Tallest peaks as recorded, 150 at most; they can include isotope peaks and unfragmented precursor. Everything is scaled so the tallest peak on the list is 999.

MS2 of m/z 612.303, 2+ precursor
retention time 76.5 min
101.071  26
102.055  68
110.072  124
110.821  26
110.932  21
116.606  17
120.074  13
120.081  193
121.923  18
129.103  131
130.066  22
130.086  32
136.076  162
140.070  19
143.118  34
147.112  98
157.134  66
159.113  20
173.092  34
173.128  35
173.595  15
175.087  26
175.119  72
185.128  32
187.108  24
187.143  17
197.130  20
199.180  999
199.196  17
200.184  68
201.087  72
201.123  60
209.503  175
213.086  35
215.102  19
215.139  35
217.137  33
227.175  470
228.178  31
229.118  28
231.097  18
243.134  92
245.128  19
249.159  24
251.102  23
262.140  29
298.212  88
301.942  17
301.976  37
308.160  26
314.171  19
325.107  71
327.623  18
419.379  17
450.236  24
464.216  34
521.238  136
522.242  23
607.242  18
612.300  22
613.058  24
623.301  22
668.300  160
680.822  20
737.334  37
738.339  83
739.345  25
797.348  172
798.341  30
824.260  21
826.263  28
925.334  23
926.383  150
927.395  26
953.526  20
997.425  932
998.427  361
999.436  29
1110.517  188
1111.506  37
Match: ILAEEFGW(+15.99)DK (prob. 90%)
Mods: oxidation on W8 | Elemental formula: C57H82N12O18 | Matched intensity: 71% | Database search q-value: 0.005 | Measured neutral mass: 1222.591 Da
Annotated peaks: y1 = 147.112 | y2 = 262.140 | y3 = 464.216 | y4 = 521.238 | y5 = 668.300 | y6 = 797.348 | y7 = 926.383 | y8 = 997.425 | y9 = 1110.517 | b2 = 227.175 | b3 = 298.212 | y1-H2O = 129.103 | y1-NH3 = 130.086 | a2 = 199.180 | p^2+ = 612.300 | int(LA-CO) = 157.134 | int(AE-CO) = 173.092 | int(LA) = 185.128 | int(AE) = 201.087 | int(LAE) = 314.171 | imm E = 102.055 | imm F = 120.081 | a2 isotope = 200.184 | b2 isotope = 228.178 | y4 isotope = 522.242 | y8 isotope = 998.427 | y8 2nd isotope = 999.436

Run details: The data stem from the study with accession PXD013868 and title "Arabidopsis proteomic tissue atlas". The sample was prepared from Arabidopsis thaliana. Tissues homogenized, trypsin digested; full proteome fractionated by hydrophilic strong anion exchange (24 fractions), phosphopeptides IMAC-enriched and basic RP fractionated; native SEC (Superose 6, 80 fractions); DDA on Q Exactive HF. Recorded for this sample: strain: Columbia-0; genotype: wild type. Protein digestion was performed with trypsin. Instrument and fragmentation method: Q Exactive HF, HCD.